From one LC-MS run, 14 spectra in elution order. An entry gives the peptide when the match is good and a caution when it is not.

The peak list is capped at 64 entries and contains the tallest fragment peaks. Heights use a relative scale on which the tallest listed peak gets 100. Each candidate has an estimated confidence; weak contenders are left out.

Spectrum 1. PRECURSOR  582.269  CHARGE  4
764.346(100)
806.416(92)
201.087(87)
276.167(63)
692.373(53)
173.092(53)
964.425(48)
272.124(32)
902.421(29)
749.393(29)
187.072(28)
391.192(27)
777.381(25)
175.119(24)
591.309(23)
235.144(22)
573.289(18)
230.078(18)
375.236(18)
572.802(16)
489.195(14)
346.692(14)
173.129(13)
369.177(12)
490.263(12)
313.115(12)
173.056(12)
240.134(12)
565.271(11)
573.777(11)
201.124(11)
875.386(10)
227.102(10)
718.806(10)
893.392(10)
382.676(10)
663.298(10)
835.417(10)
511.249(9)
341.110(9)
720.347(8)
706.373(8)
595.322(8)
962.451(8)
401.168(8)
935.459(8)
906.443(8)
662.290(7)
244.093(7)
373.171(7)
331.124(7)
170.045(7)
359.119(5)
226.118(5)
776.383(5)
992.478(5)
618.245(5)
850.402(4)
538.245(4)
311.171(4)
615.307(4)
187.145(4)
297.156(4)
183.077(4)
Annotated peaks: 175.119 y1, 276.167 y2, 391.192 y3, 490.263 y4, 573.289 y5-18, 591.309 y5, 662.290 y11-18^2, 718.806 b11^2, 720.347 y6, 777.381 y7, 850.402 y14^2
Peptide: KTEMHDSRQYC[Carbamidomethyl]IGETVDTR, 0.99
Probably mixed in: AEAEPEFDEK/2 at m/z 582.76, with 201.087 b2, 272.124 b3, 401.168 b4, 764.346 y6, 893.392 y7, 964.425 y8

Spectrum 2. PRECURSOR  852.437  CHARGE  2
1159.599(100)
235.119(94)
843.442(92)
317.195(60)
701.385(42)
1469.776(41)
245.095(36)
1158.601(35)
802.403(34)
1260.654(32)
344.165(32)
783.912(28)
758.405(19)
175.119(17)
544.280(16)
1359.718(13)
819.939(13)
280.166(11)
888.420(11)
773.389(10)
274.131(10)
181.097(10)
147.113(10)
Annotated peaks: no assignments
Peptide: not identified

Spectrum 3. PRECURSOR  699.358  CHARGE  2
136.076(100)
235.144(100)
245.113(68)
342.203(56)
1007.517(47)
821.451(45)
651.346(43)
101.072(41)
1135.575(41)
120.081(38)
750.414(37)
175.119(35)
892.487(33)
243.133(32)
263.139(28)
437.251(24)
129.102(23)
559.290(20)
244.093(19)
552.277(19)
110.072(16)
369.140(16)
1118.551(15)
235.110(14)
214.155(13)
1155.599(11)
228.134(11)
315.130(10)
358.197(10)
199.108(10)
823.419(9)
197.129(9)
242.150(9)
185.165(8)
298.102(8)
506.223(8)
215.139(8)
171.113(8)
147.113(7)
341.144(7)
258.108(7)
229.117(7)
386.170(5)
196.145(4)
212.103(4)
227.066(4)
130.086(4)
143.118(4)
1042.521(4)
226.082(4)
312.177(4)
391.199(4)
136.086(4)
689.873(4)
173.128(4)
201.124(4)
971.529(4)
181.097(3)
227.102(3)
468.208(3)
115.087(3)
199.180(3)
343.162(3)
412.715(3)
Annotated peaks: no assignments
Peptide: unknown

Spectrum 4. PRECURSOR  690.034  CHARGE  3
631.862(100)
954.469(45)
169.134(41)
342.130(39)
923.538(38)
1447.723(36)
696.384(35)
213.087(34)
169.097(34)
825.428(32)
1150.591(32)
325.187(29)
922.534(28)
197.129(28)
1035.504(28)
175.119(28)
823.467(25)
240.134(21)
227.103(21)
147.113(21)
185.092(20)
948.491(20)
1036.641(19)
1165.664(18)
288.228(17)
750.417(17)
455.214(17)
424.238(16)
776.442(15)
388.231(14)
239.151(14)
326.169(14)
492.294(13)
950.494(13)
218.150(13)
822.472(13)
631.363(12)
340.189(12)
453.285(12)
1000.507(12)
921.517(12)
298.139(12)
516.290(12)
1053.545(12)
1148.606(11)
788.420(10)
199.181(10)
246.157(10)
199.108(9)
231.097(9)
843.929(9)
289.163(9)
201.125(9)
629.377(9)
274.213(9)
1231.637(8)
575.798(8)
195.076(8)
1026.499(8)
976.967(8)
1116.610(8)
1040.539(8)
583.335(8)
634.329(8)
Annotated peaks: no assignments
Peptide: no peptide assigned
Some peaks fit a peptide that may have been co-isolated: ETLSGDFLQVNR/2 at m/z 689.85, with 175.119 y1, 231.097 b2, 289.163 y2, 388.231 y3, 516.290 y4, 629.377 y5, 776.442 y6, 948.491 y8, 1148.606 y10

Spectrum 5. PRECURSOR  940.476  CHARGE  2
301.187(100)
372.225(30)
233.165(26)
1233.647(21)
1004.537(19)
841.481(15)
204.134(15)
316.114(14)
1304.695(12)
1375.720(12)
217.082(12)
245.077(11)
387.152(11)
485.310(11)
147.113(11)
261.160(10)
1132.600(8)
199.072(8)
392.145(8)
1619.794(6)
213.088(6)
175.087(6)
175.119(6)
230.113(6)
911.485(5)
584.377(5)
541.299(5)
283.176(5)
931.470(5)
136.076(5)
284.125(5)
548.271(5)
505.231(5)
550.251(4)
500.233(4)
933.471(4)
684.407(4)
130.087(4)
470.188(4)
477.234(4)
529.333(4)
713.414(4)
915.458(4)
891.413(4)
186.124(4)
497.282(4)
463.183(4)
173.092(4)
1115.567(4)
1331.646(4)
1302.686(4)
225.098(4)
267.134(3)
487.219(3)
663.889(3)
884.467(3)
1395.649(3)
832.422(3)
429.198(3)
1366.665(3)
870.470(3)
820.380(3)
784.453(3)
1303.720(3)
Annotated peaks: no assignments
Peptide: no reliable match

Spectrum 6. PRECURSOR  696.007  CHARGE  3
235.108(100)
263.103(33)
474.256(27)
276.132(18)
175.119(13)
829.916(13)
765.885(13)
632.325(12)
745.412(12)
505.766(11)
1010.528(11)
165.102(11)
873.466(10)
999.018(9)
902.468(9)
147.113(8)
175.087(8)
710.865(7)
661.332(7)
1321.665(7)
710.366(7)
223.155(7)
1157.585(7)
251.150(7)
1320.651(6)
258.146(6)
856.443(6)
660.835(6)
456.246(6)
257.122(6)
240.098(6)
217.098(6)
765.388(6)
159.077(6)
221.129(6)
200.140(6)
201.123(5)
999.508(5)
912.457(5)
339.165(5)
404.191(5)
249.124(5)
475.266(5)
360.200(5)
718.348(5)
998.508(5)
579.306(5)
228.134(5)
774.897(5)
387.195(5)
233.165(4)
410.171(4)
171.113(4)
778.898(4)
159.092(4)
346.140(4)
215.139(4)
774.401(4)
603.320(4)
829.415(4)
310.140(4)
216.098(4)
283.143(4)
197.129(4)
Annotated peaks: 147.113 y1, 159.077 internal-GT, 171.113 internal-LG, 200.140 internal-QV-28, 228.134 internal-QV, 235.108 a2, 258.146 y2-18, 263.103 b2, 276.132 internal-FQ, 404.191 internal-FQQ, 410.171 b3, 456.246 y4-18, 474.256 y4, 505.766 y9^2, 579.306 y10^2, 632.325 y6, 660.835 y11^2, 661.332 y11^2+i, 710.366 y12^2, 710.865 y12^2+i, 718.348 b11-18^2, 745.412 y7, 765.388 y13-18^2, 765.885 y13-17^2, 774.401 y13^2, 774.897 y13^2+i, 829.415 y14-18^2, 829.916 y14-17^2, 856.443 y8-17, 873.466 y8, 1010.528 y9, 1157.585 y10, 1320.651 y11, 1321.665 y11+i
Peptide: DFFQQVYFHQLGTPTEK isolated at M+1, 0.90

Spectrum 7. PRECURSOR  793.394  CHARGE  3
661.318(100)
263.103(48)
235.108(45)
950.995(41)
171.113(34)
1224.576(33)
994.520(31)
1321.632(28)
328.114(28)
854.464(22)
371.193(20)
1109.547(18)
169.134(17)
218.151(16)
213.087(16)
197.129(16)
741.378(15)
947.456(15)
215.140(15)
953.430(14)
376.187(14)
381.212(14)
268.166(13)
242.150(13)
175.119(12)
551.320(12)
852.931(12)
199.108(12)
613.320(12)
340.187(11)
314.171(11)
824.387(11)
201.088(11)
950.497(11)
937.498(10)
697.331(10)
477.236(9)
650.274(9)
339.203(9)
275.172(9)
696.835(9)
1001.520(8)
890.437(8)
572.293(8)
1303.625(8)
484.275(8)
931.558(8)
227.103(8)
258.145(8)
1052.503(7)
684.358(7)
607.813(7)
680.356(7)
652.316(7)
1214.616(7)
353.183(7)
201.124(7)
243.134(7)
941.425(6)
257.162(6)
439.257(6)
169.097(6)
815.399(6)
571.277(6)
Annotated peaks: no assignments
Peptide: no confident match

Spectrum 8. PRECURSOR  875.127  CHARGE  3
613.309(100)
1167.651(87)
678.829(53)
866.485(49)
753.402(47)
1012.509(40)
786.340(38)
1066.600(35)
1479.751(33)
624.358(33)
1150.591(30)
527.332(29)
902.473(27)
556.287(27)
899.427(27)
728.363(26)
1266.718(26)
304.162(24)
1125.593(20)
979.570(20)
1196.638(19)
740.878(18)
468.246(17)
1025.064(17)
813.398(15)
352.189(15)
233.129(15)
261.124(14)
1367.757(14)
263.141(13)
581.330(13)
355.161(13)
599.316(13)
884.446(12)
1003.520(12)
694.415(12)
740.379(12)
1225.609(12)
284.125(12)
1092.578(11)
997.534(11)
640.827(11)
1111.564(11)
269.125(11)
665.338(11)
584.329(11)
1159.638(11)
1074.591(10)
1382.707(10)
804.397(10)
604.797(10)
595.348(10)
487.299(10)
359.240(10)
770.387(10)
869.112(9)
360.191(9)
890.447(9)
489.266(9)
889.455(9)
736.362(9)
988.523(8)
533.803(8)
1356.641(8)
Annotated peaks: no assignments
Peptide: not identified
Some peaks fit a peptide that may have been co-isolated: LGTLDVFTPYDPAALR/2 at m/z 874.97, with 359.240 y3, 527.332 y5, 902.473 y8, 1003.520 y9, 1150.591 y10

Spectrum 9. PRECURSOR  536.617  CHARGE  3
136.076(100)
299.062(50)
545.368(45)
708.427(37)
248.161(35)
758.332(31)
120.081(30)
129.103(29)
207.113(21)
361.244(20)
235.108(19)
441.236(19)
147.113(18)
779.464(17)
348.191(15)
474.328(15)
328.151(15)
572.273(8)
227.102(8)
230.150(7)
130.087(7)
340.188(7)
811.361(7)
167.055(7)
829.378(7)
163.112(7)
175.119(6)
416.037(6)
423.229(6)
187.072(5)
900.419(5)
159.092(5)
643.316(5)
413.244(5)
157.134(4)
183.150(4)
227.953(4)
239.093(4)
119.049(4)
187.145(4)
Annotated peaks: no assignments
Peptide: no peptide assigned

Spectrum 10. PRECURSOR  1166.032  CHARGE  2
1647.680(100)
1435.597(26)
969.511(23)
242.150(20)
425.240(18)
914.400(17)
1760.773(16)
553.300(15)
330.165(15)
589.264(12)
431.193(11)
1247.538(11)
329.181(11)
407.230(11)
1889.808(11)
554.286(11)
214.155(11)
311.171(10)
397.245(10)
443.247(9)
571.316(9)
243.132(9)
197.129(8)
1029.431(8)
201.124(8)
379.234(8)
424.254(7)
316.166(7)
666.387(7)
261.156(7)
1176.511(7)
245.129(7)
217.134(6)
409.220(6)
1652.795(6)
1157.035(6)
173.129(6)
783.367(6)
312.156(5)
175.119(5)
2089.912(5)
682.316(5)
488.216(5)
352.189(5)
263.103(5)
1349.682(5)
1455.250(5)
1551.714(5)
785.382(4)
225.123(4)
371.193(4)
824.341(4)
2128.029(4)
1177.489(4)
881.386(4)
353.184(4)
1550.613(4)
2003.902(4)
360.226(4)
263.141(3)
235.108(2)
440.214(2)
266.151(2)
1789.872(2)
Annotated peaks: no assignments
Peptide: unassigned

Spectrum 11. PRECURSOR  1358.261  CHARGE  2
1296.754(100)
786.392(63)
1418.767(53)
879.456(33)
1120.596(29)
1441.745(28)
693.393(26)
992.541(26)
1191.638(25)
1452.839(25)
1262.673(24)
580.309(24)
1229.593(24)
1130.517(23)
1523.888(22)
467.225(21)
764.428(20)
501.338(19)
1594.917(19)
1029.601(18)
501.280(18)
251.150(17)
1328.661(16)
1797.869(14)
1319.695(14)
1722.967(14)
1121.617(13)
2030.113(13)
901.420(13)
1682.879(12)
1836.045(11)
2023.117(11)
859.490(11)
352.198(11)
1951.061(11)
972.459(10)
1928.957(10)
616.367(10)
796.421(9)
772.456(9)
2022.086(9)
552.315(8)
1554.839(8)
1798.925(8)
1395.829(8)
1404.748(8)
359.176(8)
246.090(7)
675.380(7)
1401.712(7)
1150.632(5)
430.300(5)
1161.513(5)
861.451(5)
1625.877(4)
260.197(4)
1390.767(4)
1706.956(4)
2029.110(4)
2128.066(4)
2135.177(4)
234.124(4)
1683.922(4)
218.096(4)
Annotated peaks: no assignments
Peptide: no peptide assigned

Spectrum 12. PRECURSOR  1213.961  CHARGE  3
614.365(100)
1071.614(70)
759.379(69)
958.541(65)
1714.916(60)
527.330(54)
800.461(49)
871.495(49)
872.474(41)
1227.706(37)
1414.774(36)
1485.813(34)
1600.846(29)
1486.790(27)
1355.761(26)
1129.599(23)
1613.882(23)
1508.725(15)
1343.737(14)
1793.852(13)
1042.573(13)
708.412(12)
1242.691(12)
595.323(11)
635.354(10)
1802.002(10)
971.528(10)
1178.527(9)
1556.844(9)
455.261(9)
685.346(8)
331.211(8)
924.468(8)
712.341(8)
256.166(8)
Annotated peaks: no assignments
Peptide: no confident match

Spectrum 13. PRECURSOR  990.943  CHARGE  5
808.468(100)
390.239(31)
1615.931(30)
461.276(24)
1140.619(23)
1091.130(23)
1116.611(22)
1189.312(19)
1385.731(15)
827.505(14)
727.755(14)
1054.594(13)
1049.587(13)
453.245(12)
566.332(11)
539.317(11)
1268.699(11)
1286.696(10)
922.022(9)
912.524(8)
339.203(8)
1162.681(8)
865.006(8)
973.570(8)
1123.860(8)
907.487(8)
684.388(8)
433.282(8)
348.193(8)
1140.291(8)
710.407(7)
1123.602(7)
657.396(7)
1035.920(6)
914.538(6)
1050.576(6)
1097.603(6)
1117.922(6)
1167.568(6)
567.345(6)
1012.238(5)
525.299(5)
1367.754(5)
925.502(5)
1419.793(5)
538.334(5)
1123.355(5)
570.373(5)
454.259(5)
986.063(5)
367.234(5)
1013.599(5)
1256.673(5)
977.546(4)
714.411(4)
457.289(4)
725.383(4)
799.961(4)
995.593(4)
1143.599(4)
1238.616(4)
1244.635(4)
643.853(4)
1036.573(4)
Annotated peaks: no assignments
Peptide: unidentified

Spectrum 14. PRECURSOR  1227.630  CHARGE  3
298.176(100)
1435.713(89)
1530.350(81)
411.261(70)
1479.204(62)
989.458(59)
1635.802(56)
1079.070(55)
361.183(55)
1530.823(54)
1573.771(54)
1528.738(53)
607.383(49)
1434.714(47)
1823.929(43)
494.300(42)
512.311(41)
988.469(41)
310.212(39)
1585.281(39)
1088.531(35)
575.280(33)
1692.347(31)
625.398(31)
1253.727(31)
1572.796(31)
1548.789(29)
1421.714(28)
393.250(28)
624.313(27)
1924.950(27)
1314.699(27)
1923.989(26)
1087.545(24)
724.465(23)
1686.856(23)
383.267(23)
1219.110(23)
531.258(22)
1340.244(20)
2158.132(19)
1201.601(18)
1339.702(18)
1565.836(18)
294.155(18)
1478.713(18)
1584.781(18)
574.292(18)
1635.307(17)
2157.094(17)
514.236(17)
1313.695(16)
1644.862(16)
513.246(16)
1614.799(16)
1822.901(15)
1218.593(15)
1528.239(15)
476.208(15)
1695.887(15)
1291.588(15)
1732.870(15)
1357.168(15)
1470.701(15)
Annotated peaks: no assignments
Peptide: not identified

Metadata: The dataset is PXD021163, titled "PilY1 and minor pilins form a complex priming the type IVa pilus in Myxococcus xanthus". The sample originates from Myxococcus xanthus DK 1622. Conditions of this sample: strain: DK1622 derivative. The peptides come from proteins digested with trypsin. The peptides were measured on Q Exactive.